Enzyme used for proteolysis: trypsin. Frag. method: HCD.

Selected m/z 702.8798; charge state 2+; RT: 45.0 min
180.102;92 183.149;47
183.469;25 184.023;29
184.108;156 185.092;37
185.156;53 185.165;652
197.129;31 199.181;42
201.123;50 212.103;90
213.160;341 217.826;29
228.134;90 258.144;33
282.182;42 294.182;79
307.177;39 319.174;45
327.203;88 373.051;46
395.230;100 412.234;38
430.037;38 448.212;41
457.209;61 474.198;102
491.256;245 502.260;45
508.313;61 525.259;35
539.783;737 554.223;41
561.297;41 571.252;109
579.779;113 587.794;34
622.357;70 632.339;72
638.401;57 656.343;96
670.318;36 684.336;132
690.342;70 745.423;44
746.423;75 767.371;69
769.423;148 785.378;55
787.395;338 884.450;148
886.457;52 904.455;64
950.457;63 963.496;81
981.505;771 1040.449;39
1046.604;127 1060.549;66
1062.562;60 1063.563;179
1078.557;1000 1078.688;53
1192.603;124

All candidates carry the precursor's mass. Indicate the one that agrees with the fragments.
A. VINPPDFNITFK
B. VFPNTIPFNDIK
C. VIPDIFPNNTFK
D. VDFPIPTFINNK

Best fit: A
How many b and y ions does each candidate match? 13 for A, 1 for B, 4 for C and 0 for D.

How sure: 0.99
Labelled peaks: y(2) = 294.182; y(3) = 395.230; y(4) = 508.313; y(5) = 622.357; y(6) = 769.423; y(7) = 884.450; y(8) = 981.505; y(8)++ = 491.256; y(9) = 1078.557; y(9)++ = 539.783; y(10) = 1192.603; b(2) = 213.160; b(3) = 327.203; y(8)-H2O = 963.496; y(9)-H2O = 1060.549; y(10)-H2O++ = 587.794; a(2) = 185.165; NP-CO internal = 184.108; NP internal = 212.103; IN internal = 228.134; PPDF internal = 457.209; PDFN internal = 474.198; PPDFN internal = 571.252; PPDFNI internal = 684.336
Likely co-fragmented peptide: SAAESGSLVTFGIVPSTPETR [z=3] - y(4) = 502.260; y(6) = 690.342; y(7) = 787.395; y(8) = 886.457